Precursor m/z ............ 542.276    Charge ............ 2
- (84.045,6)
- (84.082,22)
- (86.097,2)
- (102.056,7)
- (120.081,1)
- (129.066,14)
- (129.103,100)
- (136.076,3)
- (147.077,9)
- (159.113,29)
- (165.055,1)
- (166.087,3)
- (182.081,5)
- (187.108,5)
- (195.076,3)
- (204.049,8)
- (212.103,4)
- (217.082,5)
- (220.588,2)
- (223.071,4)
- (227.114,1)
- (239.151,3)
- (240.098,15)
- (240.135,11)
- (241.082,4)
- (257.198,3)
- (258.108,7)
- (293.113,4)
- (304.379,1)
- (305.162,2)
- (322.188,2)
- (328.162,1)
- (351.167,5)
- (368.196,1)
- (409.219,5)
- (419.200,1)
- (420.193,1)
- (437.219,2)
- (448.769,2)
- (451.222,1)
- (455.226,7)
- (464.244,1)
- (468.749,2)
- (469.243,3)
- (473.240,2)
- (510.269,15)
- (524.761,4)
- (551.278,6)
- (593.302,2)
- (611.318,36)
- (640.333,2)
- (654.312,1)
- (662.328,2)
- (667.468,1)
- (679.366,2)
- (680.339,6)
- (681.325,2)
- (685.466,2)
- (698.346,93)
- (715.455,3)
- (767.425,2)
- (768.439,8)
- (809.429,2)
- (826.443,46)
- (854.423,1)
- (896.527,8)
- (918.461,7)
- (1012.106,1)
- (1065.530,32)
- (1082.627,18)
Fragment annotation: y6 (698.346), y7 (826.443), y5 (611.318), K-NH3 immonium (84.082), y4 (510.269), b2-H2O (240.098), b4-H2O (455.226), a1 (102.056), b2 (258.108), b8 (918.461), E-H2O immonium (84.045), y6-H2O (680.339), y3 (409.219), b2-NH3 (241.082), y8-NH3 2+ (469.243), y1 (166.087), b4 (473.240), y2-NH3 (305.162), y8-H2O 2+ (468.749), y5-H2O (593.302), y2 (322.188), y6-NH3 (681.325), F immonium (120.081), b3-H2O (368.196), b8-NH3 2+ (451.222)
Peptide: EQKSTTSRF
Confidence: 0.99
Mods: none | Calculated monoisotopic mass: 1082.5356 Da | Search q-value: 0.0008 | Protein match: Protein FAM204A (FAM204A, Q9H8W3) | Position in protein: 89-97 | Order not fixed by the main ion series: E1-Q2

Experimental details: The sample was prepared from Homo sapiens. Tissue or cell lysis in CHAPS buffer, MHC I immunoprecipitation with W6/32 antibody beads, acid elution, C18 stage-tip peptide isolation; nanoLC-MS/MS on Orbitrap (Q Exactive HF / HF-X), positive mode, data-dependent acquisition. Experimental condition: extract: MHC class I immunoprecipitated peptides. Note that the peptides were measured with no protease digestion.